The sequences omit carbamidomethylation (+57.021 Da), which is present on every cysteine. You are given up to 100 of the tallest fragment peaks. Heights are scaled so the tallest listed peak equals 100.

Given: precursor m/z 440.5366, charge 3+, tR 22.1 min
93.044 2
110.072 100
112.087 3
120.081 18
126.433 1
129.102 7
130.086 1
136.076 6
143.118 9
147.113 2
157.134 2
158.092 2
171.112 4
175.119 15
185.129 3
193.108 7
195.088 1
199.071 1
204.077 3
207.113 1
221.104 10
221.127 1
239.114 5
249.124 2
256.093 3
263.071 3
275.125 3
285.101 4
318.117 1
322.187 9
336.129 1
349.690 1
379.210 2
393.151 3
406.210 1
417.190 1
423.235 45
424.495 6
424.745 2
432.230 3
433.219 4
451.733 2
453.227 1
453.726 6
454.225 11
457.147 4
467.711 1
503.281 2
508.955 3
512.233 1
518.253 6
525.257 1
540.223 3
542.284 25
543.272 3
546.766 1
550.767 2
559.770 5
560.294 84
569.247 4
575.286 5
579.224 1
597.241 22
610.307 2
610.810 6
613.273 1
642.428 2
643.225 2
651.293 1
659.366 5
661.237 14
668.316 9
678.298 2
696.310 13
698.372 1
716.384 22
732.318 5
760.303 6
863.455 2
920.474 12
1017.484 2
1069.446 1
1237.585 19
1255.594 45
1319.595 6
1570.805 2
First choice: HM[Oxidation]DGFGVHTFR (confident)
Modifications: oxidation on M2
Molecular formula: C58H82N18O16S
Mass error: +0.2 ppm
Matched intensity: 69%
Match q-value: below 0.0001
Protein: Catalase (SMACR_06468, A0A8S8ZN54)
Order not shown by the fragments: H1-M2
Peak labels:
mz,ion
110.072,Imm-H
112.087,Imm-R-NH3
120.081,Imm-F
158.092,y1-NH3
175.119,y1
221.104,b2-CH4SO
221.127,int. TF-CO
239.114,int. HT
249.124,int. TF
263.071,int. M[Oxidation]D
285.101,b2
322.187,y2
336.129,b3-CH4SO
349.690,y6-H2O^2
393.151,b4-CH4SO
406.210,y3-NH3
423.235,y3
432.230,y7^2
451.733,y8-H2O^2
457.147,b4
518.253,y9^2
540.223,b5-CH4SO
542.284,y4-H2O
543.272,y4-NH3
560.294,y4
597.241,b6-CH4SO
643.225,b6-H2O
659.366,y5
661.237,b6
696.310,b7-CH4SO
698.372,y6-H2O
716.384,y6
732.318,a7
760.303,b7
863.455,y7
920.474,y8
1017.484,y9-H2O
1319.595,p

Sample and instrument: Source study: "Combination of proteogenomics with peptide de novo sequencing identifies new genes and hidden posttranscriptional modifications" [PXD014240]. Species: Sordaria macrospora. The sample: strain: R19027 (wild type); genotype: wild type; genome: PRJNA391581; material: mycelium; time: 7 days; medium: BMM liquid medium; method: trypsin digestion, pH 8. Protease used: trypsin.